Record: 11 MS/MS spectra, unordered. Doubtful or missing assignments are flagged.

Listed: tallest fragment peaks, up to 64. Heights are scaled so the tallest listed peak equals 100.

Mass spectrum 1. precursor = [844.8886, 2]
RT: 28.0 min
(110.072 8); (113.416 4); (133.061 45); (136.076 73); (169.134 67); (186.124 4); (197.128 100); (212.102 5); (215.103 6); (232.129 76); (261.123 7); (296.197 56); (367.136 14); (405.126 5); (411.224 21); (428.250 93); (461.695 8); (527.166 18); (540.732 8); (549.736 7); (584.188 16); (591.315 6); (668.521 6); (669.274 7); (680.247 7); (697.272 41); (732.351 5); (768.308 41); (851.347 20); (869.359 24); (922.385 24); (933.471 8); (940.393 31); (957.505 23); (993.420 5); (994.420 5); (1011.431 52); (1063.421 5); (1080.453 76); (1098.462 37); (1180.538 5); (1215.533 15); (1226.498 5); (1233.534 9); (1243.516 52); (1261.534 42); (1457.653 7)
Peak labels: 197.128 = int. PV; 428.250 = y4; 1080.453 = b11-H2O; 232.129 = y2; 136.076 = Y immonium; 169.134 = int. PV-CO; 296.197 = int. PVV; 1011.431 = b10; 1243.516 = b12-H2O; 133.061 = y1; 1261.534 = b12; 697.272 = b6; 768.308 = b7; 1098.462 = b11; 940.393 = b9; 869.359 = b8; 922.385 = b9-H2O; 411.224 = y4-NH3; 851.347 = b8-H2O; 527.166 = b4; 584.188 = b5; 367.136 = b3; 1233.534 = a12; 461.695 = b9-H2O^2; 110.072 = H immonium; 540.732 = b11-H2O^2; 1457.653 = b14; 669.274 = a6; 680.247 = b6-NH3; 261.123 = int. YP; 549.736 = b11^2; 215.103 = y2-NH3; 591.315 = y5; 732.351 = y7-NH3; 994.420 = b10-H2O 13C; 993.420 = b10-H2O
Call: DNHC(cam)GLATAASYPVVN
Est. probability: 0.99
Alternatives: none
Protein: Procathepsin L (Ctsl, P06797)
Precursor neutral mass: 1687.763 Da
Order not fixed by the main ion series: D1-H3, P13-V14

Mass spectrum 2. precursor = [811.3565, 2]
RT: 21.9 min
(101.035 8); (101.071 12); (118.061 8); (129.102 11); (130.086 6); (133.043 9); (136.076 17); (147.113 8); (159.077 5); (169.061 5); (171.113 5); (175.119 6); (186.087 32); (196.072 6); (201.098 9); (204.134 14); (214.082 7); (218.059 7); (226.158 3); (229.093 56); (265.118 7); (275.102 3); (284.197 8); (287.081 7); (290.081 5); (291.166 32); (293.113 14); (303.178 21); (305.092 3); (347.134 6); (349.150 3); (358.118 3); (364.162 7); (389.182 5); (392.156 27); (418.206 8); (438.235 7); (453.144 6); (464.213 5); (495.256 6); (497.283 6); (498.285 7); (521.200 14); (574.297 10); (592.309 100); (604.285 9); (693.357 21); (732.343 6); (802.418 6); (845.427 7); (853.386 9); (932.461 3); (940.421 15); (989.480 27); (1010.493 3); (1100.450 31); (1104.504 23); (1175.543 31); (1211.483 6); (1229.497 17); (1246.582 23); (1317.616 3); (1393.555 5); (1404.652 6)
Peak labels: 1175.543 = y11; 989.480 = y9; 1104.504 = y10; 1246.582 = y12; 303.178 = y3; 101.071 = Q immonium; 133.043 = C(cam) immonium; 604.285 = y5; 418.206 = y4; 218.059 = b2; 287.081 = b3-H2O; 845.427 = y7; 732.343 = y6; 175.119 = y1; 1404.652 = y14; 305.092 = b3; 1317.616 = y13; 932.461 = y8; 358.118 = b4-H2O
Call: GC(cam)SAAADGSLQWDGAR
Est. probability: 0.99
Alternatives: none
Protein: RUS family member 1 (Rusf1, Q91W34)
Precursor neutral mass: 1620.698 Da
Order not fixed by the main ion series: G1-C2, G14-A15

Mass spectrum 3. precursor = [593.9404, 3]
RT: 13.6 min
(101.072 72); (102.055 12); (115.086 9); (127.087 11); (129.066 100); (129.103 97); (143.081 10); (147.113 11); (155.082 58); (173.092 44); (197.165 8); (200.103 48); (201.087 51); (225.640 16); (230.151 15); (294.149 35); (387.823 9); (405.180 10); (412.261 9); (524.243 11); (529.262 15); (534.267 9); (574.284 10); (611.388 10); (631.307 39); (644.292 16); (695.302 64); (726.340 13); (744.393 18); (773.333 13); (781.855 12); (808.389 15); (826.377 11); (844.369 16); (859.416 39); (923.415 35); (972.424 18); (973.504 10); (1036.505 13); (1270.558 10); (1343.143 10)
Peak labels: 129.066 = b2; 129.103 = y1-H2O; 101.072 = a2; 695.302 = y6; 201.087 = int. AE; 200.103 = b3; 173.092 = int. AE-CO; 631.307 = y11-H2O^2; 859.416 = y8-CH4SO; 923.415 = y8; 294.149 = y2; 744.393 = y7-CH4SO; 972.424 = b10; 230.151 = y2-CH4SO; 808.389 = y7; 1036.505 = y9; 726.340 = y13^2; 102.055 = E immonium; 781.855 = y14-H2O^2; 147.113 = y1; 524.243 = y4; 826.377 = y15^2; 405.180 = y3-H2O; 574.284 = y10-NH3^2; 143.081 = int. AA; 115.086 = int. AA-CO
Call: GAAEDGDKLDIGNTEM(ox)K
Est. probability: 0.99
Alternatives: none
Protein: B-cell receptor-associated protein 31 (Bcap31, Q61335)
Precursor neutral mass: 1778.799 Da
Order not fixed by the main ion series: G1-A2, D5-K8, G12-N13, T14-E15

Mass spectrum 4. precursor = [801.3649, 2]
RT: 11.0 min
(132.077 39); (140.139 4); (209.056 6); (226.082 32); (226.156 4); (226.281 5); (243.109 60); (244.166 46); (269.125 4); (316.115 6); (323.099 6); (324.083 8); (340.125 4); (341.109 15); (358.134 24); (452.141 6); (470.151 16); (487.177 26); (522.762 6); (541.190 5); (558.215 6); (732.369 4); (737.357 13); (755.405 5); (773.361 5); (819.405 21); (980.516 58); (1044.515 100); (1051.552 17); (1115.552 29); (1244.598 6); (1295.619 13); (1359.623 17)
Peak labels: 1044.515 = y10; 243.109 = b2; 980.516 = y10-CH4SO; 244.166 = y2; 226.082 = b2-NH3; 1115.552 = y11; 487.177 = b4; 358.134 = b3; 819.405 = y8; 1359.623 = y13; 1051.552 = y11-CH4SO; 470.151 = b4-NH3; 341.109 = b3-NH3; 1295.619 = y13-CH4SO; 1244.598 = y12; 558.215 = b5; 522.762 = y10^2; 316.115 = int. DEA; 755.405 = y8-CH4SO; 541.190 = b5-NH3; 226.156 = y2-H2O; 340.125 = b3-H2O; 732.369 = y7
Call: NQDEAPQSGM(ox)NGLPK
Est. probability: 0.99
Alternatives: none
Protein: Sarcoplasmic/endoplasmic reticulum calcium ATPase regulator ARLN (Arln, Q99M08)
Precursor neutral mass: 1600.715 Da
Order not fixed by the main ion series: N1-Q2, P6-Q7, G9-L13, P14-K15

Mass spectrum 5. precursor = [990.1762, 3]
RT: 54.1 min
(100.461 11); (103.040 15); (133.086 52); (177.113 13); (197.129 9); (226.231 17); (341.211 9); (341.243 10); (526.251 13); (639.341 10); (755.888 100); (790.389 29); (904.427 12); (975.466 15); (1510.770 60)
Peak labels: 755.888 = y13^2; 1510.770 = y13; 790.389 = y6; 975.466 = y8; 526.251 = b5-H2O; 904.427 = y7; 639.341 = b6-H2O; 197.129 = int. VP
Call: EAIETIVAAM(ox)SNLVPPVELANPENQFR
Est. probability: 0.60
Alternatives: something unlisted, 0.40
Precursor neutral mass: 2967.507 Da

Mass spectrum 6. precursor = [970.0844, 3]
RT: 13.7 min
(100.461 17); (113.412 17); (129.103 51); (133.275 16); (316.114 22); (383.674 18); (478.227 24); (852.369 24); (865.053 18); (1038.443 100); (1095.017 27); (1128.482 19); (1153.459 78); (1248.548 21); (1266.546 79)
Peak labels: 1038.443 = y10; 1266.546 = y12; 1153.459 = y11; 478.227 = y4; 852.369 = y8; 316.114 = b3; 1248.548 = y23^2; 865.053 = y24^3
Call: EDAPPEDKESESEAKLDGETASDSESR
Est. probability: 0.90
Alternatives: none
Protein: Phosphatidate cytidylyltransferase 2 (Cds2, Q99L43)
Precursor neutral mass: 2907.231 Da
Order not fixed by the main ion series: E1-A3, P5-K15, G18-E19, T20-D23, S24-R27

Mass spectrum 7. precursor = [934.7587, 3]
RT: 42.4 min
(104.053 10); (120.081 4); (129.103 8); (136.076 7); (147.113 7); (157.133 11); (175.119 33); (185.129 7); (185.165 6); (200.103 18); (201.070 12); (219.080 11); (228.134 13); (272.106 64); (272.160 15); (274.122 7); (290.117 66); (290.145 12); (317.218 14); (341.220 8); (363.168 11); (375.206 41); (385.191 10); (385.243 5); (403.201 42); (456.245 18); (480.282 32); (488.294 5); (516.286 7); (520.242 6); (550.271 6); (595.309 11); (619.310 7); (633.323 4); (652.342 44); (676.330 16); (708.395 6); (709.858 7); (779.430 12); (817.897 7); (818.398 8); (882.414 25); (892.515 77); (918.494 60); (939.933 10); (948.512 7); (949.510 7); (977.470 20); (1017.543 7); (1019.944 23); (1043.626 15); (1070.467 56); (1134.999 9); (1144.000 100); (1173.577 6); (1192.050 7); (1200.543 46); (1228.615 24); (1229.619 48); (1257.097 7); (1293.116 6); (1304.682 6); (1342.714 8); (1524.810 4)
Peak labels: 1144.000 = y19^2; 290.117 = b3; 272.106 = b3-H2O; 1070.467 = y18^2; 1200.543 = y20^2; 652.342 = y11^2; 403.201 = b4; 375.206 = a4; 175.119 = y1; 882.414 = y15^2; 1019.944 = y17^2; 977.470 = y8; 272.160 = int. SAI; 228.134 = int. QV; 201.070 = b2-H2O; 290.145 = y2; 219.080 = b2; 157.133 = int. AI-CO; 104.053 = M immonium; 939.933 = y16^2; 385.191 = b4-H2O; 1134.999 = y19-H2O^2; 818.398 = y14^2 13C; 185.129 = int. AI; 817.897 = y14^2; 516.286 = b5; 709.858 = y12^2; 1257.097 = y21^2; 385.243 = int. SAII; 488.294 = a5; 120.081 = F immonium
Call: MSAIIFTC(cam)DESEDIGRPQVFSEDR
Est. probability: 0.99
Alternatives: none
Protein: Cation-independent mannose-6-phosphate receptor (Igf2r, Q07113)
Precursor neutral mass: 2801.254 Da
Order not fixed by the main ion series: M1-S2, S11-E12, I14-R16, P17-E22

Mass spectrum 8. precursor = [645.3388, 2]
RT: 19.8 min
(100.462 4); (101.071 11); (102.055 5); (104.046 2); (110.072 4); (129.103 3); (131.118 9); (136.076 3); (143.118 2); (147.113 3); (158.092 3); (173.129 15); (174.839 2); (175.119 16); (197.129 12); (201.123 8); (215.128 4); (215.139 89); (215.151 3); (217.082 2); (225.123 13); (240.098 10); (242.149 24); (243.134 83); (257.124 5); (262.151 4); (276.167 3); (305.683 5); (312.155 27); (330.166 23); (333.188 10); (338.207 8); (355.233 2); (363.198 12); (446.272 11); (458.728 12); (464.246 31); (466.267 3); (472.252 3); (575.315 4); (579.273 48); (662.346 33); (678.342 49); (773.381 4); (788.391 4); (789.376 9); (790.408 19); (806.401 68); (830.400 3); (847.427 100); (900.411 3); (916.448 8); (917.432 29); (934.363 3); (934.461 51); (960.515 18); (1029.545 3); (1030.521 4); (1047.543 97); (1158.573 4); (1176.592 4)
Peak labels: 847.427 = y8; 1047.543 = y10; 215.139 = a2; 243.134 = b2; 662.346 = y6; 312.155 = b3-H2O; 330.166 = b3; 790.408 = y7; 960.515 = y9; 175.119 = y1; 173.129 = int. SL-CO; 225.123 = b2-H2O; 101.071 = Q immonium; 446.272 = y4; 333.188 = y3; 201.123 = int. SL; 102.055 = E immonium; 1176.592 = y11; 262.151 = y2; 1030.521 = y10-NH3; 773.381 = y7-NH3; 1158.573 = y11-H2O; 575.315 = y5; 830.400 = y8-NH3; 158.092 = y1-NH3; 217.082 = int. ES
Call: LESLGQSELASR
Est. probability: 0.99
Alternatives: none
Protein: Maspardin (Spg21, Q9CQC8)
Precursor neutral mass: 1288.663 Da
Order not fixed by the main ion series: none

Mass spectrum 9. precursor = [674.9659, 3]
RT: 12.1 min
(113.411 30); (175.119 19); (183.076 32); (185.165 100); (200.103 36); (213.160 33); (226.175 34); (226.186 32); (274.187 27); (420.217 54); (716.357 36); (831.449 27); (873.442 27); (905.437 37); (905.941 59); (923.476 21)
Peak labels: 200.103 = b2; 716.357 = y6; 183.076 = b2-NH3; 274.187 = y2; 175.119 = y1
Call: AQSSAMHSVSSM(ox)SPDTEVR
Est. probability: 0.35
Alternatives: AQSSAM(ox)HSVSSMSPDTEVR, 0.20; something unlisted, 0.45
These differ only in where the modification sits.
Precursor neutral mass: 2021.876 Da

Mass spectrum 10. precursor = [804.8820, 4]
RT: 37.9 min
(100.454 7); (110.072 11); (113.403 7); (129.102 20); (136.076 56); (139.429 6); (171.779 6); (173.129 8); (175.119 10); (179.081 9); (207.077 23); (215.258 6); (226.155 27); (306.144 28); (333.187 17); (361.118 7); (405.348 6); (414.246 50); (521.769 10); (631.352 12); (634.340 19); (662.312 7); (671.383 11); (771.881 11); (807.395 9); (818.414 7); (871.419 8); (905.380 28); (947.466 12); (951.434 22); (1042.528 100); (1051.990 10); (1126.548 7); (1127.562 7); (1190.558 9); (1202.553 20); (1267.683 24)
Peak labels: 1042.528 = y10; 136.076 = Y immonium; 905.380 = b7; 226.155 = int. PK; 1267.683 = y12; 951.434 = y17^2; 1202.553 = b10; 634.340 = y12^2; 333.187 = y3; 631.352 = y6; 110.072 = H immonium; 175.119 = y1; 521.769 = y10^2; 871.419 = y16^2; 361.118 = int. C(cam)EA
Call: YNDFLHDPLSLC(cam)EAC(cam)NPKPNAENAISAR
Est. probability: 0.90
Alternatives: none
Protein: Putative phospholipase B-like 2 (Plbd2, Q3TCN2)
Precursor neutral mass: 3215.499 Da
Order not fixed by the main ion series: Y1-D7, P8-S10, E13-N16, P17-K18, P19-E22, N23-I25, S26-A27

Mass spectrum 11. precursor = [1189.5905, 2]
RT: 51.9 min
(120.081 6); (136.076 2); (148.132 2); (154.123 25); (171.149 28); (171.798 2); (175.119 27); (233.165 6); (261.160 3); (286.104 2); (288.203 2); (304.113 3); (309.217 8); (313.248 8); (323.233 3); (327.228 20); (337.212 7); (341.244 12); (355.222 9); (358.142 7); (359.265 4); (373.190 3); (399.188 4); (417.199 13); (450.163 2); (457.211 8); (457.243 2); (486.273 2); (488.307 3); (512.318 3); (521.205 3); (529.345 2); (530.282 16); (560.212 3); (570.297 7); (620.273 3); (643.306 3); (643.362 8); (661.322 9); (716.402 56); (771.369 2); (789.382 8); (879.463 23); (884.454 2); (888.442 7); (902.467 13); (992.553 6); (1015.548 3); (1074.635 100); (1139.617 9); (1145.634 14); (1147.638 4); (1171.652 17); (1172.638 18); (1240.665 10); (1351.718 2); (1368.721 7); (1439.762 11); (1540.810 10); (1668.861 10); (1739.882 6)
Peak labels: 716.402 = y6; 879.463 = y7; 1439.762 = y12; 1668.861 = y15; 1240.665 = y10; 1540.810 = y13; 1139.617 = y9; 457.211 = int. PMEV; 358.142 = int. PME; 1368.721 = y11; 570.297 = int. PMEVL; 120.081 = F immonium; 233.165 = a2; 992.553 = y8; 359.265 = y3; 261.160 = b2; 488.307 = y4; 521.205 = int. YPME; 136.076 = Y immonium
Call: FISGSM(ox)AGATAQTFIYPMEVLK
Est. probability: 0.99
Alternatives: none
Protein: Mitochondrial adenyl nucleotide antiporter SLC25A24 (Slc25a24, Q8BMD8)
Precursor neutral mass: 2377.166 Da
Order not fixed by the main ion series: F1-I2, S3-A7, G8-A9, P17-M18, V20-K22

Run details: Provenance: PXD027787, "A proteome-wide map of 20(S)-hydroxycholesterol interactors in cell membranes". In terms of species, the sample is from Mus musculus. Experimental condition: strain: NIH3T3; material: cell lysate; extract: biotinylated 20(S)-hydroxycholesterol probe pulldown. Protein cleavage by trypsin. Fragmentation by HCD.